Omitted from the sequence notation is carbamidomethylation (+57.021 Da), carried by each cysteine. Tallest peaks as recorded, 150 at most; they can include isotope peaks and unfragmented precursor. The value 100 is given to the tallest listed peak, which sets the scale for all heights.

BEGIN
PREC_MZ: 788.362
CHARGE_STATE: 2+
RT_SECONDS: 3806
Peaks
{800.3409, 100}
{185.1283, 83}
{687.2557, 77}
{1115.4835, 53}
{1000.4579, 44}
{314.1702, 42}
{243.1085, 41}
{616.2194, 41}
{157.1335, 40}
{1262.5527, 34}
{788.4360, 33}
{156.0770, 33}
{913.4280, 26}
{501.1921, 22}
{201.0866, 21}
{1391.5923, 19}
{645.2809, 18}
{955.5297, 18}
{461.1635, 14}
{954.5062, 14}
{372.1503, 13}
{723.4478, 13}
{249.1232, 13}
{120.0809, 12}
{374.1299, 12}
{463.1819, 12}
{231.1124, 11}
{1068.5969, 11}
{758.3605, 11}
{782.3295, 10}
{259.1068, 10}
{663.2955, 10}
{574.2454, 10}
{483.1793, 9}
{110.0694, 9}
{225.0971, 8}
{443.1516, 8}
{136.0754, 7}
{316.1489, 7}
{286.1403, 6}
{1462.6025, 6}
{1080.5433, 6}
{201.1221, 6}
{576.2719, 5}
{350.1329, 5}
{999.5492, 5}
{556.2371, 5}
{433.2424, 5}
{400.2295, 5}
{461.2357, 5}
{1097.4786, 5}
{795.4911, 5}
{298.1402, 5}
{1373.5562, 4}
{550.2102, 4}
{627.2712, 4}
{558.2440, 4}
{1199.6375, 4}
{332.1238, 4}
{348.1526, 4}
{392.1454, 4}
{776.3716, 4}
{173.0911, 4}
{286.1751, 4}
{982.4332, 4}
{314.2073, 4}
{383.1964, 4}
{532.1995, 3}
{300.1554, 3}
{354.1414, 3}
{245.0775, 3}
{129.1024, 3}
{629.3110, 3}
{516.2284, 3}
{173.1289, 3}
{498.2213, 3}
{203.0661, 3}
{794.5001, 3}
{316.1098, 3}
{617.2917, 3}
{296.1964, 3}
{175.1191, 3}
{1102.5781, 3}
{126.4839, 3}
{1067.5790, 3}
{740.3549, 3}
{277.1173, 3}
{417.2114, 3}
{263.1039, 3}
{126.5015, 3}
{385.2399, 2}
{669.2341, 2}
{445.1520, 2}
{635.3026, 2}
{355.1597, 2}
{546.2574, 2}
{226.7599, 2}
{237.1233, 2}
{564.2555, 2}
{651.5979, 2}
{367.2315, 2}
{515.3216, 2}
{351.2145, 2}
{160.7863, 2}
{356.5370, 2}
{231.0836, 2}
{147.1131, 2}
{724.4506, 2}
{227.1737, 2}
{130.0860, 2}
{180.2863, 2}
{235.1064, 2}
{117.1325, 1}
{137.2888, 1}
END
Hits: {"IAEFDSIIADEESH": "near certain, 99%"}
Modifications: none
Elemental formula: C68H102N16O27
Calculated monoisotopic mass: 1574.7100 Da
Protein match: Uncharacterized protein (SMACR_00075, A0A8S8ZJZ7)
Location: 418-431
Observed mass: 1574.709 Da
Fragment annotation: 156.08 = y1+; 243.11 = y2+; 372.15 = y3+; 501.19 = y4+; 616.22 = y5+; 687.26 = y6+; 800.34 = y7+; 913.43 = y8+; 1000.46 = y9+; 1115.48 = y10+; 558.24 = y10++; 1262.55 = y11+; 1391.59 = y12+; 185.13 = b2+; 314.17 = b3+; 461.24 = b4+; 663.30 = b6+; 225.10 = y2-H2O+; 354.14 = y3-H2O+; 483.18 = y4-H2O+; 782.33 = y7-H2O+; 1097.48 = y10-H2O+; 645.28 = b6-H2O+; 157.13 = a2+; 286.18 = a3+; 433.24 = a4+; 635.30 = a6+; 173.09 = internal-AE-CO; 173.13 = internal-SI-CO; 201.09 = internal-AE; 201.12 = internal-SI; 203.07 = internal-DS; 227.17 = internal-II; 235.11 = internal-FD-CO; 245.08 = internal-DE; 249.12 = internal-EF-CO; 259.11 = internal-EF-H2O; 263.10 = internal-FD; 277.12 = internal-EF; 296.20 = internal-SII-H2O; 298.14 = internal-DSI-H2O; 300.16 = internal-IAD; 314.21 = internal-SII; 316.15 = internal-DSI; 332.12 = internal-FDS-H2O; 348.15 = internal-AEF; 350.13 = internal-FDS; 392.15 = internal-EFD; 445.15 = internal-ADEE; 463.18 = internal-AEFD; 110.07 = immonium H; 120.08 = immonium F

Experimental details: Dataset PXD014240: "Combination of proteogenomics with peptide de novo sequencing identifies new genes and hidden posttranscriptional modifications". The sample was obtained from Sordaria macrospora. Experimental condition: strain: R19027 (wild type); genotype: wild type; genome: PRJNA391581; material: mycelium; time: 7 days; medium: BMM liquid medium; method: trypsin digestion, pH 8. Digestion of the proteins employed trypsin.